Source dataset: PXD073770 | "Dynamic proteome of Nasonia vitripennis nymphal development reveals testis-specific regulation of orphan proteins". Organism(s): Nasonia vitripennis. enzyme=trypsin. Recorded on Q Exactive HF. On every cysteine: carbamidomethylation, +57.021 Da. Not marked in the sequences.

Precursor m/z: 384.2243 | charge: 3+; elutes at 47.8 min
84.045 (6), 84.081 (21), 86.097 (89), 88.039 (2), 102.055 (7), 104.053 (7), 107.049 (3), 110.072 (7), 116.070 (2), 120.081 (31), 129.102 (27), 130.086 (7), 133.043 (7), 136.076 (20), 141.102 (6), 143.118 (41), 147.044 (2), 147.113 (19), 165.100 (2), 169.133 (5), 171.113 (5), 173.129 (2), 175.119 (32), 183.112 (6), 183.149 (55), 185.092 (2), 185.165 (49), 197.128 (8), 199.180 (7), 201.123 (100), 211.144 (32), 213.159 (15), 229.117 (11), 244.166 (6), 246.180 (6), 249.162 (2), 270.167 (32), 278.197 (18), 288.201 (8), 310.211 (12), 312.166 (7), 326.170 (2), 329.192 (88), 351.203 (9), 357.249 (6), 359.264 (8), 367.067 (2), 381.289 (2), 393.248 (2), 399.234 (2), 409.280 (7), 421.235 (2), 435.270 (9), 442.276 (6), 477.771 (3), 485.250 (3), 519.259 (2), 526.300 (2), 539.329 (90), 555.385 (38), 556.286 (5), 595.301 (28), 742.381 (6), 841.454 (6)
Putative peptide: VPIVEFYKR
Estimated confidence: confident, 98%
Modified residues: none
Explained intensity: 25%
Bonds covered: 5 of 8
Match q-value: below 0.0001
Source protein: Tudor domain-containing protein 7 (A0A7M7R0W4)
Location: 791-799
Neutral mass: 1149.651 Da
Order not fixed by the main ion series: E5-K8
Peak assignments: 84.045: immonium E-H2O, 84.081: immonium K-NH3, 86.097: immonium L/I, 102.055: immonium E, 120.081: immonium F, 136.076: immonium Y, 169.133: a2, 175.119: y1, 197.128: b2, 310.211: b3, 351.203: y8^3, 409.280: b4, 421.235: y6^2, 477.771: y7^2, 526.300: y8^2, 742.381: y5, 841.454: y6
Looks chimeric with: DLPIPGR, 2+, precursor 384.22. Ions: 229.117: b2, 326.170: b3, 329.192: y3, 442.276: y4, 539.329: y5